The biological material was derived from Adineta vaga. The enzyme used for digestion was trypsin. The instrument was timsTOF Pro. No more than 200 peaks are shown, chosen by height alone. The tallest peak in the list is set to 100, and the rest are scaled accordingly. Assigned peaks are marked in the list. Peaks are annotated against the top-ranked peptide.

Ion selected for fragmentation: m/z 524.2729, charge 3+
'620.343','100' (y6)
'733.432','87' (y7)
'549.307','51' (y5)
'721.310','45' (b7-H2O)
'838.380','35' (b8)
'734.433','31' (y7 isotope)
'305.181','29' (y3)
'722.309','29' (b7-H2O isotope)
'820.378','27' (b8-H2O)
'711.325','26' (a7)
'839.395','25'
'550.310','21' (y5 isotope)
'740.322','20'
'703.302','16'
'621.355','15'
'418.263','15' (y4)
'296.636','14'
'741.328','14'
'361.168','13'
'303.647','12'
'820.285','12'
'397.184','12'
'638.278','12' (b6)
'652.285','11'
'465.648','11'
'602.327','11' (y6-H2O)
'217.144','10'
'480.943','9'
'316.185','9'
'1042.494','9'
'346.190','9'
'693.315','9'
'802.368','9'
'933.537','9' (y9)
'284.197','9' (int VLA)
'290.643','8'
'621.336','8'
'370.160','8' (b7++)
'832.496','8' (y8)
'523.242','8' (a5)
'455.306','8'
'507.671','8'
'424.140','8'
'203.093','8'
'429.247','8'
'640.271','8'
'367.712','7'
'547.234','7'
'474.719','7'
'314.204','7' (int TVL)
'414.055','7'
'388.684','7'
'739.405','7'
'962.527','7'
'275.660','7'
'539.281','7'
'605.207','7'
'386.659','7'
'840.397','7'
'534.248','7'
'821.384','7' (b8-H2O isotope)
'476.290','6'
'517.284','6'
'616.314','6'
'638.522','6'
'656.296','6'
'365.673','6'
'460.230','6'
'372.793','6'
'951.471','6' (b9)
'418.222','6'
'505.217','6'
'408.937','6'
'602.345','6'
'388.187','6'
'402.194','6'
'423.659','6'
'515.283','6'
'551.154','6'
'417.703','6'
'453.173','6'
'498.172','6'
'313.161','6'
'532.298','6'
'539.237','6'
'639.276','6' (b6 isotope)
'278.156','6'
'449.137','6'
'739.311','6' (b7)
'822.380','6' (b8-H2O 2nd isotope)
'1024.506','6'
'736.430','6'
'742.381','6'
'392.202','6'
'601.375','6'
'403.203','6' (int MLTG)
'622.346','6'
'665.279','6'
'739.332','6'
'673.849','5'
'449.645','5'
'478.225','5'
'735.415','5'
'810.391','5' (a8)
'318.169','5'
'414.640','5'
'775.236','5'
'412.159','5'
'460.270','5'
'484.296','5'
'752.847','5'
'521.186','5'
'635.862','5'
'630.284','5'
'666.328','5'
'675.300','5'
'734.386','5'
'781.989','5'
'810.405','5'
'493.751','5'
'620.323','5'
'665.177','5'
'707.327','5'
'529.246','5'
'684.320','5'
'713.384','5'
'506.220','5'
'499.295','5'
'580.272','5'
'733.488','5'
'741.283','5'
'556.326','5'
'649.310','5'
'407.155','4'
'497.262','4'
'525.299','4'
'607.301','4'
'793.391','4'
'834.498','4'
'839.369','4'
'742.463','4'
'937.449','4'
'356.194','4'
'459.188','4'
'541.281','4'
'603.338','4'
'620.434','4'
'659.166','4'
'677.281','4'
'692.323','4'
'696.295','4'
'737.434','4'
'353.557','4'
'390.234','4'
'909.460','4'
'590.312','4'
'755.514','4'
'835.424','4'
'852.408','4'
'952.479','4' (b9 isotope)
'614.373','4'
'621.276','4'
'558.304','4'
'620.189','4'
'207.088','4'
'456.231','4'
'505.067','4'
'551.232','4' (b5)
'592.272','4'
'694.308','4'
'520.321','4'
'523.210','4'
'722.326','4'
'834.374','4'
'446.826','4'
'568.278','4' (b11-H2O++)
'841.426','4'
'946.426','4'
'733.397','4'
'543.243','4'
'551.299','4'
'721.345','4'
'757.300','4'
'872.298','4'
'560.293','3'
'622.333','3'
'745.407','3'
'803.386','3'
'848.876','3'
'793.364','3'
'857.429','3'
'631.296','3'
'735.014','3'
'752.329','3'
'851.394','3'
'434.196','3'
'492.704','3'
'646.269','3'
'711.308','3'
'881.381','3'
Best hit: GPHC(cam)VSTVLAMLTGK - very strong
Modified residues: carbamidomethylation on C4
Chemical formula: C67H115N19O20S2
Theoretical neutral mass: 1569.8007 Da
Matched intensity: 38%
Bonds covered: 8 of 14
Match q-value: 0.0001
Protein: Uncharacterized protein (EDS130_LOCUS46568, A0A816HPL0)
Residues: 32-46
Precursor neutral mass: 1569.797 Da
Residues whose order the peaks leave open: G1-V5, T13-K15